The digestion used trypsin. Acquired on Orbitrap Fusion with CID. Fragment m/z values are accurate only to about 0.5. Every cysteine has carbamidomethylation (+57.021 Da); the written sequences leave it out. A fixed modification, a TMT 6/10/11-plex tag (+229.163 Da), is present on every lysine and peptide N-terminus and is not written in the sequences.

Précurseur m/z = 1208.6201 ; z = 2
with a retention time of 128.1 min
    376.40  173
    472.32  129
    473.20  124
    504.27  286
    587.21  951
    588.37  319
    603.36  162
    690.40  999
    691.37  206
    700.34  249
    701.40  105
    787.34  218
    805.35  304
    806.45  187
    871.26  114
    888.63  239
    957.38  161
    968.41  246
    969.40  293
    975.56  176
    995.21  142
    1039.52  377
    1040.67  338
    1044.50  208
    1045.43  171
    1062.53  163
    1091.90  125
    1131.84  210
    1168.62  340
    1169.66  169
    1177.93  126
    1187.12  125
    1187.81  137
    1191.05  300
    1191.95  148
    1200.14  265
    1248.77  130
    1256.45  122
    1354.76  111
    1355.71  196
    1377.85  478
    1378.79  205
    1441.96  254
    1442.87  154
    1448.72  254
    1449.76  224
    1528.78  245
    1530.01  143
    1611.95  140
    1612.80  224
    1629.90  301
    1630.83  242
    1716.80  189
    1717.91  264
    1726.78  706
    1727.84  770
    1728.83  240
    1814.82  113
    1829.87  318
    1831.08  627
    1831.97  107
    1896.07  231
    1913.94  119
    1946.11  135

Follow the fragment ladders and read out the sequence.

The precursor appears at m/z 1208.6201 with charge 2+; its neutral mass is 2415.226 Da.

y series, C-terminal residue first, counted from water plus a proton (19.018):
y1 376.40: +357.38 = K(+229.16)
y2 504.27: +127.87 = Q
y3 603.36: +99.09 = V
y4 690.40: +87.04 = S
y5 805.35: +114.95 = D
y6 968.41: +163.06 = Y
y7 1039.52: +71.11 = A
y8 1168.62: +129.10 = E
y9 1354.76: +186.14 = W
y11 1528.78: +174.02 = a gap consistent with S + S
y12 1629.90: +101.12 = T
y13 1716.80: +86.90 = S
y14 1829.87: +113.07 = L/I
Last y -> MH+ (whole peptide): 586.36 = a gap consistent with K(+229.16), after taking off the terminal +229.16

In the b series, reading runs from the N-terminus and begins at a proton (1.007):
b2 472.32: +471.31 = a gap that could be E + L/I, or N + Q, after taking off the terminal +229.16
b3 587.21: +114.89 = D
b4 700.34: +113.13 = L/I
b5 787.34: +87.00 = S
b7 975.56: +188.22 = a gap that could be G + M, or S + T
b8 1062.53: +86.97 = S
b? 1448.72: +386.19 = a gap of unknown composition
b? 1726.78: +278.06 = a gap that could be D + Y, or F + M, or M + M(+15.99)

Between the cleavages of b 975.56 and y 1528.78, by the precursor mass: 87.10 = S

Together the steps give [471.31]DLSTSSWEAYDSVQK, with each open stretch written as its mass. L is written for L/I.

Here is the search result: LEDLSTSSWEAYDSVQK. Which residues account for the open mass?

471.31 = (+229.16)-LE (calculated 471.290)
Whole peptide: calculated 2415.221 Da, measured 2415.226.

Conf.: very strong, 99%
Fragment assignments: y1 (376.40) | b2 (472.32) | y2 (504.27) | b3 (587.21) | b3 isotope (588.37) | y3 (603.36) | y4 (690.40) | y4 isotope (691.37) | b4 (700.34) | b4 isotope (701.40) | b5 (787.34) | y5 (805.35) | y5 isotope (806.45) | b7-H2O (957.38) | y6 (968.41) | b7 (975.56) | y7 (1039.52) | b8-H2O (1044.50) | b8-H2O isotope (1045.43) | b8 (1062.53) | y8 (1168.62) | y8 isotope (1169.66) | y9 (1354.76) | b11 (1448.72) | b11 isotope (1449.76) | y11 (1528.78) | y12-NH3 (1612.80) | y12 (1629.90) | y12 isotope (1630.83) | y13 (1716.80) | b13 (1726.78) | b13 isotope (1727.84) | y14 (1829.87)